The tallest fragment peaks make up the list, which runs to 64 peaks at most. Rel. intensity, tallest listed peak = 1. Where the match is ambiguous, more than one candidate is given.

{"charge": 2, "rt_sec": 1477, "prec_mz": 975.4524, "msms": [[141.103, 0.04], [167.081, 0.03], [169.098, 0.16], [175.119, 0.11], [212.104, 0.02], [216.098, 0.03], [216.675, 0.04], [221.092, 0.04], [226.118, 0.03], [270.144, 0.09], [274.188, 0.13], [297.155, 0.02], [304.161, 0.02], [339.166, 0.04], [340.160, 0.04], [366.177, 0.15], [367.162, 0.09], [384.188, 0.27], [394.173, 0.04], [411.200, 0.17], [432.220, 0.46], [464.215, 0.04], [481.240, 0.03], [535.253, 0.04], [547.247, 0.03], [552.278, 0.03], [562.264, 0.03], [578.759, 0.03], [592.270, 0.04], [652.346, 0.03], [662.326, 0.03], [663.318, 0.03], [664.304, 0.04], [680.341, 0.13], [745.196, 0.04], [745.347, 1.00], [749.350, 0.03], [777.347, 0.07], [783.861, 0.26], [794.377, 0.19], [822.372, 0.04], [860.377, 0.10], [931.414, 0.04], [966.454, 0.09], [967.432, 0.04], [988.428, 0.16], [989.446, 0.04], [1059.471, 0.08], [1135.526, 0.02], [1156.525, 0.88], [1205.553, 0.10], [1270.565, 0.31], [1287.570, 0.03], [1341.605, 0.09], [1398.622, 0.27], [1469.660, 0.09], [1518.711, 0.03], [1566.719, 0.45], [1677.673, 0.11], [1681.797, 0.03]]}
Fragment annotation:
141.10 a2
169.10 b2
175.12 y1
212.10 internal NP
216.10 internal TN
226.12 internal PAG
270.14 b3
297.16 internal PAGA
304.16 y2
340.16 internal NPAG
366.18 b4-18
367.16 b4-17
384.19 b4
411.20 internal PAGAN
432.22 y4
464.22 b5-17
481.24 b5
535.25 b6-17
547.25 y5
552.28 b6
578.76 y12^2
592.27 b7-17
652.35 a8
662.33 b8-18
680.34 b8
745.35 y7
777.35 b9-17
783.86 y17^2
794.38 b9
860.38 y8
931.41 y9
966.45 parent-18^2
988.43 y10
1059.47 y11
1156.53 y12
1205.55 b14
1270.57 y13
1341.61 y14
1398.62 y15
1469.66 y16
1566.72 y17
Candidate: PATNPAGANPAGADPTDGAER
Estimated probability: 0.99
Alternative assignments: none
Modified residues: none
Theoretical neutral mass: 1948.8875 Da
Backbone bonds with an ion: 17 of 20
Protein match: Acetyltransferase (FRAAL4370, Q0RHL4)
Protein positions: 132-152
Observed mass: 1948.890 Da

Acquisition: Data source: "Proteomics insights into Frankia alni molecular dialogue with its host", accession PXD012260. Source organism: Frankia alni ACN14a. Recorded for this sample: strain: ACN14a. Peptides were produced with trypsin as the protease. Analysis was carried out on Q Exactive.